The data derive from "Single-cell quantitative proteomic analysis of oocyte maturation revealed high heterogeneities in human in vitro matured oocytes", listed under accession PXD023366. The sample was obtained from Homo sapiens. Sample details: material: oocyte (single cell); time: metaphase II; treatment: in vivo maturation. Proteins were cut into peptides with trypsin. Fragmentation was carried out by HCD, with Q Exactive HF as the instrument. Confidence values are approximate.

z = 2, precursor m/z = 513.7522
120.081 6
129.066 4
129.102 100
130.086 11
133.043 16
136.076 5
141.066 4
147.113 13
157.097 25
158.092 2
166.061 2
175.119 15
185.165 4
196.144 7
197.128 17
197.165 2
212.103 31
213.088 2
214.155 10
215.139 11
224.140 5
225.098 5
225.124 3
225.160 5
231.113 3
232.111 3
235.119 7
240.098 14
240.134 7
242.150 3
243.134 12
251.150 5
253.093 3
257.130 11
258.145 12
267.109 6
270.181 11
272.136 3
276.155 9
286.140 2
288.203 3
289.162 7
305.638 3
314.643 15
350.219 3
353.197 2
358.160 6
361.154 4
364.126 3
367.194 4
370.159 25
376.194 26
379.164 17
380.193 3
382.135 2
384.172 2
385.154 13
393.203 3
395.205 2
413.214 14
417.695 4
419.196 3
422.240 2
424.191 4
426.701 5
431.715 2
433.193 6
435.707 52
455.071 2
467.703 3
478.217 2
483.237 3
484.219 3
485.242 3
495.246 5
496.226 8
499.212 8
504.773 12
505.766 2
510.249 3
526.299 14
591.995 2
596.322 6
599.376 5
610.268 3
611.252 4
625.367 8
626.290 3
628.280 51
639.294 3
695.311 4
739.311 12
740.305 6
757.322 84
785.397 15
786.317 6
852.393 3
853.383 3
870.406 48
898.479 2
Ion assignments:
y1 175.119
y2 289.162
y3 376.194
y4++ 257.130
y5 628.280
y5++ 314.643
y6 757.322
y6++ 379.164
y7 870.406
y7++ 435.707
y8++ 485.242
b2 157.097
b3 270.181
y1-NH3 158.092
y2-NH3 272.136
y4-H2O 495.246
y4-NH3 496.226
y5-H2O 610.268
y5-NH3 611.252
y5-H2O++ 305.638
y6-H2O 739.311
y6-H2O++ 370.159
y7-NH3 853.383
b8-H2O++ 417.695
a2 129.102
int IE-CO 215.139
int HS 225.098
int IE-H2O 225.124
int IE 243.134
int DH 253.093
int IED 358.160
int EDH-H2O 364.126
int EDH 382.135
Suggested sequence: GVIEDHSNR 99%
PTMs: none
Elemental formula: C41H67N15O16
Calculated mass: 1025.4890 Da
Precursor error: +0.8 ppm
Cleavages seen: 8 of 8
Observed mass: 1025.490 Da
Order not fixed by the main ion series: none